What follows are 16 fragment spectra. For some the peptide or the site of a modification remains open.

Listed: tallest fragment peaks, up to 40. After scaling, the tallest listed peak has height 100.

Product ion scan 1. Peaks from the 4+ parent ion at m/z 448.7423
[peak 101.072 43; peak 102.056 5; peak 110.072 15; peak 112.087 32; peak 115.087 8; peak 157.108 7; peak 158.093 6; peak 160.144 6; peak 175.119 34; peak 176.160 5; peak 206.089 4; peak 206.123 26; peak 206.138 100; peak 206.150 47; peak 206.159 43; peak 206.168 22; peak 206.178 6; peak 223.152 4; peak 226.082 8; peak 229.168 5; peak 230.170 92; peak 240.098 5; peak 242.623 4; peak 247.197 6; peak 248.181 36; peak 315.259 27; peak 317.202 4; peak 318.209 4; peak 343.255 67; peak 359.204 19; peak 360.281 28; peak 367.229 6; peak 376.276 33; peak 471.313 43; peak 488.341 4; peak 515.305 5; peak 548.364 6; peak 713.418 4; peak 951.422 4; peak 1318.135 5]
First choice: (+229.16)-IQQNQS(+79.97)IRRPSR [good, 95%]
Peak annotations: 101.072: immonium Q, 112.087: immonium R-NH3, 157.108: y1-H2O, 158.093: y1-NH3, 175.119: y1, 230.170: whole tag, 315.259: a1, 343.255: b1, 359.204: y3, 471.313: b2, 515.305: y4, 713.418: b4

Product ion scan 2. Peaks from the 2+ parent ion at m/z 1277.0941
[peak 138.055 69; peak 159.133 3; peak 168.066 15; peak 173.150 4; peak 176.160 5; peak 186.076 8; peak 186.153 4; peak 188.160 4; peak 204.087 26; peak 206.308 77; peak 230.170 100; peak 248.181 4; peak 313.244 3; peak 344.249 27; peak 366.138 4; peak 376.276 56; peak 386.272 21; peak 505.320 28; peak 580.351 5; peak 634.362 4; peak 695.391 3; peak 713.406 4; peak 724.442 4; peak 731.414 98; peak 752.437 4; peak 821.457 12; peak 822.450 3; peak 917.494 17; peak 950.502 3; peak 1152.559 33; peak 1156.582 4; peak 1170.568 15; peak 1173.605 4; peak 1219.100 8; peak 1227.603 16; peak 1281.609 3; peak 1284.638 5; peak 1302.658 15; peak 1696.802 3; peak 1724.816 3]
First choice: no peptide assigned

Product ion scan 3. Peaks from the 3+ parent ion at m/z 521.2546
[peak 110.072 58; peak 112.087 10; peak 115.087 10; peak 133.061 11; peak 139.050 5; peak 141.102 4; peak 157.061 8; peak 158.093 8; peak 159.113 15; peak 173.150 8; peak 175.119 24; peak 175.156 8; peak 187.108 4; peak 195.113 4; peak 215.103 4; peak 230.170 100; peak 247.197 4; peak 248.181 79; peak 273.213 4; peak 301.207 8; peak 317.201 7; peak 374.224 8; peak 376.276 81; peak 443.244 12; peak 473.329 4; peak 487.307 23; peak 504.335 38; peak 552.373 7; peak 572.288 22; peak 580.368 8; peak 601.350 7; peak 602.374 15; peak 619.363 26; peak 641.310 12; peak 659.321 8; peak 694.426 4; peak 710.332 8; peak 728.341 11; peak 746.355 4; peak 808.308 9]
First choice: (+229.16)-SGS(+79.97)ESSVDQK(+229.16) [fair, 75%]; else (+229.16)-SGSES(+79.97)SVDQK(+229.16) [speculative, 15%]; else (+229.16)-SGSESS(+79.97)VDQK(+229.16) [speculative, 10%]
Peak annotations under the best match: 230.170: whole tag, 317.201: b1, 374.224: b2, 376.276: y1, 443.244: b3-H3PO4, 487.307: y2-NH3, 504.335: y2, 572.288: b4-H3PO4, 601.350: y3-H2O, 619.363: y3, 659.321: b5-H3PO4, 746.355: b6-H3PO4

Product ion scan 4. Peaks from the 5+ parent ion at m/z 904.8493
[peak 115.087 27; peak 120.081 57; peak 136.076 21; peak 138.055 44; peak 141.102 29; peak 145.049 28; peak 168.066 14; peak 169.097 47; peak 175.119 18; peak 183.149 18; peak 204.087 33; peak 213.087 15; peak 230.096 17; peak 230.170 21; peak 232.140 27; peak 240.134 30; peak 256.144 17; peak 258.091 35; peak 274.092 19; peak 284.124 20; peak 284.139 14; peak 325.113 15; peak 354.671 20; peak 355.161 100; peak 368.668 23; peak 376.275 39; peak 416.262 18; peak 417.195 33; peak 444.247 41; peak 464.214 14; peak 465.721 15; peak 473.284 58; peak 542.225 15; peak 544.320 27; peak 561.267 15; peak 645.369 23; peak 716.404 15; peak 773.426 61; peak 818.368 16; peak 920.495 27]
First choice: none found

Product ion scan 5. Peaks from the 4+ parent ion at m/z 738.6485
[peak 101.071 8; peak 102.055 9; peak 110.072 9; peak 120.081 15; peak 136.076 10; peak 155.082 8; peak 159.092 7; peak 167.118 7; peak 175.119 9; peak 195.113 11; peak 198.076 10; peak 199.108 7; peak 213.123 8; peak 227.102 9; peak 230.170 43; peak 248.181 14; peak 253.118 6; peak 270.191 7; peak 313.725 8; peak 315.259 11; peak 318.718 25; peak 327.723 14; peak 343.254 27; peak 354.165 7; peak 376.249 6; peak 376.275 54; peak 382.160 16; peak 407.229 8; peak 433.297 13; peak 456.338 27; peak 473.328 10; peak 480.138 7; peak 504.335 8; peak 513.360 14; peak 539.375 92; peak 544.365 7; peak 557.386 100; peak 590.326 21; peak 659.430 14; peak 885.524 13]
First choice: unidentified

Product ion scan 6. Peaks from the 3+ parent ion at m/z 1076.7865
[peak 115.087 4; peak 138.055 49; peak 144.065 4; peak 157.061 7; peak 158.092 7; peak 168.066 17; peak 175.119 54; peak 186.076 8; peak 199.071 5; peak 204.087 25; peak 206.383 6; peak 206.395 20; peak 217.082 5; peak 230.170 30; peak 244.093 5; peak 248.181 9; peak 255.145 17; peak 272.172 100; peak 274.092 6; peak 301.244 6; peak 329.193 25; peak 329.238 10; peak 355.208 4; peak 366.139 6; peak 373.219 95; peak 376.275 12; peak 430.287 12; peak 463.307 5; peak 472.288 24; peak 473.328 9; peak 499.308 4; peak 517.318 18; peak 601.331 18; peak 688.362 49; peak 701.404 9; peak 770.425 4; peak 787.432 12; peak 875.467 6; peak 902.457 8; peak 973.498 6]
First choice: no confident match

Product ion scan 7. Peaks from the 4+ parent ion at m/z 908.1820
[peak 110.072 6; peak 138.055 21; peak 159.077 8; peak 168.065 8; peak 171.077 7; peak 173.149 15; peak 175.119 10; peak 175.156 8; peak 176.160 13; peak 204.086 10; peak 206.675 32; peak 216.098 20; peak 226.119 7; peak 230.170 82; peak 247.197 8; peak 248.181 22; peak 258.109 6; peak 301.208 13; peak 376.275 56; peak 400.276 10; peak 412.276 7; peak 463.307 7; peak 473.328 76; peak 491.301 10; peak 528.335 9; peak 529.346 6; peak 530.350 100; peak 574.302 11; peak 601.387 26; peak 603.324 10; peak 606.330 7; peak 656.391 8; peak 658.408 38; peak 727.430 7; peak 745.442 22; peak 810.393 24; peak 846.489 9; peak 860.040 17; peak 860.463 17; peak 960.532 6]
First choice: not identified

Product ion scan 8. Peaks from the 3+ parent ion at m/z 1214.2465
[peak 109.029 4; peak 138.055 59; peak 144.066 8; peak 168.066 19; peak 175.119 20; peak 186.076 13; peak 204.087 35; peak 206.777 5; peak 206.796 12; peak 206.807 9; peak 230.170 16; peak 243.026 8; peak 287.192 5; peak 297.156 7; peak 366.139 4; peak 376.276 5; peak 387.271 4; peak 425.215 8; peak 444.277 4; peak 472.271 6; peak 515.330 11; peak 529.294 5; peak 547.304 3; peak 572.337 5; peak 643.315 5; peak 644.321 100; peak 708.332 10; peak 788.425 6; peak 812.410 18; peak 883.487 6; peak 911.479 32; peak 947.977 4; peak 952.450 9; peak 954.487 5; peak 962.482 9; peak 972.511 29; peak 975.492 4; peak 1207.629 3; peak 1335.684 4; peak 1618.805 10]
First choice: unassigned

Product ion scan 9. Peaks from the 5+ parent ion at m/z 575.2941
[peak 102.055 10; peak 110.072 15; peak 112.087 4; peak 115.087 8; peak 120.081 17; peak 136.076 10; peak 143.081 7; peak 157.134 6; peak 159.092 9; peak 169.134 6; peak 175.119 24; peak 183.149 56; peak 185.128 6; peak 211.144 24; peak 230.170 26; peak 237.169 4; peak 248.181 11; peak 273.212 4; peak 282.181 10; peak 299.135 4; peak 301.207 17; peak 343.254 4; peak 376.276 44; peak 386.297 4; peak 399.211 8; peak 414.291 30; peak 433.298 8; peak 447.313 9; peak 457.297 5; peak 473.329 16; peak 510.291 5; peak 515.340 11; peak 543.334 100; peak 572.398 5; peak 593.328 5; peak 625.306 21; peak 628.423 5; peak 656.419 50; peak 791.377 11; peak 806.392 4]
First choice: no reliable match

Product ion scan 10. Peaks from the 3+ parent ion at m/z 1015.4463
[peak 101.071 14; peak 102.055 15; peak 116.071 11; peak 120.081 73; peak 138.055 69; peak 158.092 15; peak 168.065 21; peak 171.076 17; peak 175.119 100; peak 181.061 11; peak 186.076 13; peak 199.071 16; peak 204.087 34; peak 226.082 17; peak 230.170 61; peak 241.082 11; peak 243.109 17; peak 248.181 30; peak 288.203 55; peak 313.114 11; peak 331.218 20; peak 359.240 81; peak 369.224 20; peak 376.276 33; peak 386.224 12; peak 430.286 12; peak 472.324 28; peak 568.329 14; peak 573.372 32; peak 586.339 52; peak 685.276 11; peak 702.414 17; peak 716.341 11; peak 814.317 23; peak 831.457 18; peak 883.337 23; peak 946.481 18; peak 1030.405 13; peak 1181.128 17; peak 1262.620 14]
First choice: unknown

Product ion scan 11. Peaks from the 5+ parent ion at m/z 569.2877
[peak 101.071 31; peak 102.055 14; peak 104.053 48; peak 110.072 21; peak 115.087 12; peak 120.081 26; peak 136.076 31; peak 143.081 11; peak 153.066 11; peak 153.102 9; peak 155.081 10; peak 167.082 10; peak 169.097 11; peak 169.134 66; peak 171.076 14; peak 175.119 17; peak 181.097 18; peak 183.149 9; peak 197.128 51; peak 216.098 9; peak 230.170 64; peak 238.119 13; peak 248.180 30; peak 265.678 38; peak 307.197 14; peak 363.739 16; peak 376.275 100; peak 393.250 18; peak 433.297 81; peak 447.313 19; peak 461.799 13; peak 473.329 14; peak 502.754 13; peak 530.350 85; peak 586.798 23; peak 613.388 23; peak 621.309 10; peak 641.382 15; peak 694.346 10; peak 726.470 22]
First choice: unassigned

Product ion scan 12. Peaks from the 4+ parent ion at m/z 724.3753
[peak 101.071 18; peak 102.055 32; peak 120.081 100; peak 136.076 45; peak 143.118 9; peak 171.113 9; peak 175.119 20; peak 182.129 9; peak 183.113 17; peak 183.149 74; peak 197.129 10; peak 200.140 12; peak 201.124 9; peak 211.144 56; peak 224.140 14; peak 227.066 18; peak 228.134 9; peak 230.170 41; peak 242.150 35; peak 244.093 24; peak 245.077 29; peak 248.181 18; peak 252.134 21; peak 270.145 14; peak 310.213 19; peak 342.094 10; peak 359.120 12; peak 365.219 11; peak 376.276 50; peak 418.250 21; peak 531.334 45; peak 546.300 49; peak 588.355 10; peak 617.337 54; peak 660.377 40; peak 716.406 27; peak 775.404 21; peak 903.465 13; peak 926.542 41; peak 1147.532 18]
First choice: unidentified

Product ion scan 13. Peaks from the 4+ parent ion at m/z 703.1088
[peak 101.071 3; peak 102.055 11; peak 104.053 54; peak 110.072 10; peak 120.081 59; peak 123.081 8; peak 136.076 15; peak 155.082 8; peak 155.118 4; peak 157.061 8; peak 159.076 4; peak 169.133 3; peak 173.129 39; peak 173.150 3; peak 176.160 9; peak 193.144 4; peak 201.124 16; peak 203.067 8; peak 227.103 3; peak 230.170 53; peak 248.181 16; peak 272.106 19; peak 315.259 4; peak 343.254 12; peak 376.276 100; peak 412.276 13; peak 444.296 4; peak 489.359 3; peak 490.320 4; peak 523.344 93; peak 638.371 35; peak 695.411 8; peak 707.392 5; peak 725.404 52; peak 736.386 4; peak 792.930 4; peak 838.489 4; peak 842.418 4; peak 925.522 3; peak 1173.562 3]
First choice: (+229.16)-IS(+79.97)ASSATRELDELMASLSDFK(+229.16) [fair, 65%]; else (+229.16)-ISAS(+79.97)SATRELDELMASLSDFK(+229.16) [speculative, 15%]; else (+229.16)-ISASS(+79.97)ATRELDELMASLSDFK(+229.16) [speculative, 10%]
Peak annotations under the best match: 102.055: immonium E, 104.053: immonium M, 120.081: immonium F, 159.076: int(AS), 173.129: int(SL-CO), 201.124: int(SL), 203.067: int(SD), 230.170: whole tag, 315.259: a1, 343.254: b1, 376.276: y1, 412.276: b2-H3PO4, 523.344: y2, 638.371: y3, 707.392: y4-H2O, 725.404: y4, 736.386: b12-H3PO4^2+, 792.930: b13-H3PO4^2+, 838.489: y5, 925.522: y6

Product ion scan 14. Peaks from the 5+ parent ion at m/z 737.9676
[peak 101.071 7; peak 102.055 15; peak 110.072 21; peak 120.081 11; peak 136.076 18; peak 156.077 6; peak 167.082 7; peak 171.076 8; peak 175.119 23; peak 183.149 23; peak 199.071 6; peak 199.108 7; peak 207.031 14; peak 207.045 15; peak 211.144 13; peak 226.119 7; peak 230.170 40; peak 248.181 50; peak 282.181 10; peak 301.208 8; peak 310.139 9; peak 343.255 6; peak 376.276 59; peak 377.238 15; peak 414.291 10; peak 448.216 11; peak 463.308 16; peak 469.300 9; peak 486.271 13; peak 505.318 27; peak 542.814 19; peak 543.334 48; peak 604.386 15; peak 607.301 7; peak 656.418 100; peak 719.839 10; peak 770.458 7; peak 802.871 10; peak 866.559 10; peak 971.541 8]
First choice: unassigned

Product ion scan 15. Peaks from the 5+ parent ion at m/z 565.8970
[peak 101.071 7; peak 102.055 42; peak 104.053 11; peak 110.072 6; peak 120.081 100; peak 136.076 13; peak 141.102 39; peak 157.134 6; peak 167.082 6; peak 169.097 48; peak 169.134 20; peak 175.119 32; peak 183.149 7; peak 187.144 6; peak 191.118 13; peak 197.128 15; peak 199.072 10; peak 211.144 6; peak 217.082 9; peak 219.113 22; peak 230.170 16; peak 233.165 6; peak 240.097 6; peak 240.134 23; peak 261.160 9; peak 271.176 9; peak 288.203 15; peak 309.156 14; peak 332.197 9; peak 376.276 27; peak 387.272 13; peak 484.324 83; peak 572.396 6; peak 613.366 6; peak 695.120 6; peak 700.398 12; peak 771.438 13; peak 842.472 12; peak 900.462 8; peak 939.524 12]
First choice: unknown

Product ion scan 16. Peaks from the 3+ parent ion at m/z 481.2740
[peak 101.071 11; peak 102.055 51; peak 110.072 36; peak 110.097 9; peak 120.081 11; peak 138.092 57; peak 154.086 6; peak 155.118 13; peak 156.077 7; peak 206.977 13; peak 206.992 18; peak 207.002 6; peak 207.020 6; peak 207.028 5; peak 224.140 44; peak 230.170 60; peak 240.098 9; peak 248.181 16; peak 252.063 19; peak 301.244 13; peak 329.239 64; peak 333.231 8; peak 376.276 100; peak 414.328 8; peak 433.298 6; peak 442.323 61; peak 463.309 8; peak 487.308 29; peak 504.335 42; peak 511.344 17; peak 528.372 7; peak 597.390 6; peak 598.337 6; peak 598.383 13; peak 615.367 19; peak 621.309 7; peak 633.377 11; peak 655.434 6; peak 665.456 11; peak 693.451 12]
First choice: (+229.16)-VLS(+79.97)SIEQK(+229.16) [tentative, 40%]; else (+229.16)-VIS(+79.97)SIEQK(+229.16) [tentative, 40%]; else (+229.16)-VLSS(+79.97)IEQK(+229.16) [speculative, 15%]
Peak annotations under the best match: 101.071: immonium Q, 102.055: immonium E, 230.170: whole tag, 301.244: a1, 329.239: b1, 376.276: y1, 414.328: a2, 442.323: b2, 487.308: y2-NH3, 504.335: y2, 511.344: b3-H3PO4, 598.383: b4-H3PO4, 615.367: y3-H2O, 633.377: y3

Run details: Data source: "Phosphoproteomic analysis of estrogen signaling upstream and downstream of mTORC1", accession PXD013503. The sample was prepared from Homo sapiens. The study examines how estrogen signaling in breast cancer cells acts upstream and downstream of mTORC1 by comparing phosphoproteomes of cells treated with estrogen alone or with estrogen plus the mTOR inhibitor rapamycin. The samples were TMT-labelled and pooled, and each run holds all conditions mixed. Acquired on Q Exactive.